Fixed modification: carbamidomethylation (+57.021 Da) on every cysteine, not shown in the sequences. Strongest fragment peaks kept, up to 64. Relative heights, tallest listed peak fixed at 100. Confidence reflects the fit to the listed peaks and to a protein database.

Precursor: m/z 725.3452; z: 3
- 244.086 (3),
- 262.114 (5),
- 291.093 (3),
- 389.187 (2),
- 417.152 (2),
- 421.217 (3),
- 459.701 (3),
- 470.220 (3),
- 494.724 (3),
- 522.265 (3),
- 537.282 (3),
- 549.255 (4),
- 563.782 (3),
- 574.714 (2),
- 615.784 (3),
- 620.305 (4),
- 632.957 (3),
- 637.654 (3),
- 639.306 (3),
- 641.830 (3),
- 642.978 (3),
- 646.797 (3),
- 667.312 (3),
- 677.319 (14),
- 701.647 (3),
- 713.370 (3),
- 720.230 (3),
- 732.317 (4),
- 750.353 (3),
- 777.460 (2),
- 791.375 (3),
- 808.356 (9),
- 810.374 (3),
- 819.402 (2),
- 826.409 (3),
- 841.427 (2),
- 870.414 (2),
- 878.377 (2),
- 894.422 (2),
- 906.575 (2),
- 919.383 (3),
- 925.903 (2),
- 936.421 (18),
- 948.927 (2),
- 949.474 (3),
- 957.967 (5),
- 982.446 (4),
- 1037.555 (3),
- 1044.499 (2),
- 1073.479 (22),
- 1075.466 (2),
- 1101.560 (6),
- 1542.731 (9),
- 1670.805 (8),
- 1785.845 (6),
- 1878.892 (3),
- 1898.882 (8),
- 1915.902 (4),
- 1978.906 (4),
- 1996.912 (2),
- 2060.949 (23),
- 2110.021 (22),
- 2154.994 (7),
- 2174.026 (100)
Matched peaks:
549.255 y5
677.319 y6
808.356 y7
936.421 y8
1073.479 y9
1542.731 y13
1670.805 y14
1785.845 y15
2060.949 y17
389.187 b3
1101.560 b9
919.383 y8-NH3
459.701 y8-H2O^2
1037.555 b9-CH4SO
2174.026 precursor
First choice: IM[Oxidation]QDKDQLIHQMQEGTSR
Assignment confidence: 0.99
Modifications: oxidation on M2
Chemical formula: C88H148N28O32S2
Theoretical neutral mass: 2173.0256 Da
Mass error: -5.4 ppm
Explained intensity: 57%
Bond coverage: 9 of 17
Taxon: Mus musculus

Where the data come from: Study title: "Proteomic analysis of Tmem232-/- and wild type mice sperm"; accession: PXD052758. Taxon: Mus musculus. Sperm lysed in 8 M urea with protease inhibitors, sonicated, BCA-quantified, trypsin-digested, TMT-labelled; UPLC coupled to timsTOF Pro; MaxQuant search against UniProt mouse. Conditions of this sample: material: sperm from caudal epididymis; time: 8 weeks old; multiplexed genotypes: Tmem232 knockout and wild type. The proteins were cleaved with trypsin. Source instrument: timsTOF Pro. The peak lists were processed by MaxQuant, which moves fragments of known charge to their 1+ m/z.